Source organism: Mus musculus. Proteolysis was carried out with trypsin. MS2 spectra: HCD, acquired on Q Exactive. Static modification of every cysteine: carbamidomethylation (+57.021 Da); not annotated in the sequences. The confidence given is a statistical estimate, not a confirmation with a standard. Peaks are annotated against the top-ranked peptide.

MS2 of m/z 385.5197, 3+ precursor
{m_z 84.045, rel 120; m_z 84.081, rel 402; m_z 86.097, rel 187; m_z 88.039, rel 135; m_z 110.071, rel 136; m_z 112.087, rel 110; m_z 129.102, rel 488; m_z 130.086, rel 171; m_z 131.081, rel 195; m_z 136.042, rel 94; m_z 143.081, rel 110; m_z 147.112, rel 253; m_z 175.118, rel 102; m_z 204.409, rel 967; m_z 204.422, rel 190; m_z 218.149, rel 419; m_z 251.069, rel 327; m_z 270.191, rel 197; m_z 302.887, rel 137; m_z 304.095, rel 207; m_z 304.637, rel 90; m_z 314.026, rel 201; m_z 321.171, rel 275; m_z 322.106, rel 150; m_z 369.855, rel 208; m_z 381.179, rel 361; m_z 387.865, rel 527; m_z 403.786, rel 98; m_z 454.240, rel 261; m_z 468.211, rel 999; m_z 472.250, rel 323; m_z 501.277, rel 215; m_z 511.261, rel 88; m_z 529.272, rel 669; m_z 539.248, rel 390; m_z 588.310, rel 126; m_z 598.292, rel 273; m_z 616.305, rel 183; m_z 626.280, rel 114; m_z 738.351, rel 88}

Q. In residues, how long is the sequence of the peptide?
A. Peptide length = 11 residues.

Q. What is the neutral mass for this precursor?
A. In daltons, 1153.537, from (m/z − 1.00728) × 3.

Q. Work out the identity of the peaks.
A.
y1 +K	147.11
y2 +A	218.15
y3 +M[Dioxidation]	381.18
y4 +S	468.21
y5 +A	539.25
y6 +S	626.28
b2 +RL	270.19
b4 +DS	472.25
b5 +G	529.27
b6 +S	616.31
y1-H2O	129.10
y1-NH3	130.09
y6-H2O++	304.64
b4-H2O	454.24
b5-H2O	511.26
b6-H2O	598.29
a5	501.28
a6	588.31
internal SM[Dioxidation]	251.07
internal ASM[Dioxidation]-H2O	304.10
internal ASM[Dioxidation]	322.11
imm(K-NH3)	84.08
imm(L/I)	86.10
imm(D)	88.04
imm(R-NH3)	112.09

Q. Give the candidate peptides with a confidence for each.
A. RLDSGSASM[Dioxidation]AK
Chance of being right: 0.90